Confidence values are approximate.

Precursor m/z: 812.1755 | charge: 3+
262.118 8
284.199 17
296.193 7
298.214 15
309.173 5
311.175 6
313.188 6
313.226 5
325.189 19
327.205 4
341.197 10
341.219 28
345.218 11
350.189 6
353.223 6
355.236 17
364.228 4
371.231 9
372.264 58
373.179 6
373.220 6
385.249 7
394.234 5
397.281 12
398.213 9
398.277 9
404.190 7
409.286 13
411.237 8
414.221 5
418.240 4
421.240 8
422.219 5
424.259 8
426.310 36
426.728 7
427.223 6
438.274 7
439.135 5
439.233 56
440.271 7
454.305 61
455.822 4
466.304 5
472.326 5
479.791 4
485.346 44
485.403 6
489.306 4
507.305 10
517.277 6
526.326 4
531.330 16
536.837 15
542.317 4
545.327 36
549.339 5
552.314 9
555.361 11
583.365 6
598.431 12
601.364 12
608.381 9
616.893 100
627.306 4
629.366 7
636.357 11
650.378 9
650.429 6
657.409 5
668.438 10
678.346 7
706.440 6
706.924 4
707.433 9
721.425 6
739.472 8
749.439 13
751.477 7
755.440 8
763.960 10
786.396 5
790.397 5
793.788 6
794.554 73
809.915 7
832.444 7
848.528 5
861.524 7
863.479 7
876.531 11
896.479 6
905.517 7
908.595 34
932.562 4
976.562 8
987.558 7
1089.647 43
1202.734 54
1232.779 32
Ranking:
#1 LLAGVTIAHGGVIPNINPVLLPKK (likely)
#2 LLAGVTIAHGGVLPNINPVLLPKK (long shot)
These differ only by I and L, which have the same mass.
Labelled peaks, assuming the first: 372.264 is y3, 485.346 is y4, 598.431 is y5, 794.554 is y7, 908.595 is y8, 1232.779 is y11, 616.893 is y11 2+, 751.477 is y14 2+, 848.528 is y16 2+, 298.214 is b3, 355.236 is b4, 454.305 is b5, 668.438 is b7, 739.472 is b8, 876.531 is b9, 1089.647 is b12, 545.327 is b12 2+, 1202.734 is b13, 763.960 is b16 2+, 608.381 is y11-NH3 2+, 650.429 is b7-H2O, 755.440 is b16-NH3 2+, 426.310 is a5, 311.175 is int NPV, 325.189 is int IPN, 327.205 is int GGVI, 341.219 is int LAGV, 371.231 is int GVTI, 385.249 is int VTIA, 424.259 is int VIPN, 438.274 is int IPNI, 439.233 is int PNIN

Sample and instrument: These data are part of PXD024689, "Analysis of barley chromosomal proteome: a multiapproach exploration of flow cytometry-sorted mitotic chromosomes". Taxon: Hordeum vulgare. Formaldehyde-fixed flow-sorted chromosomes were decrosslinked by heat, DNA digested by nuclease, proteins digested with trypsin in-gel or in-solution, peptides fractionated by SCX or reversed-phase microgradient, then nanoLC-MS/MS on a maXis UHR-Q-TOF, top-5 data-dependent CID. Recorded for this sample: strain: Morex. Digested with trypsin. Data acquired on maXis.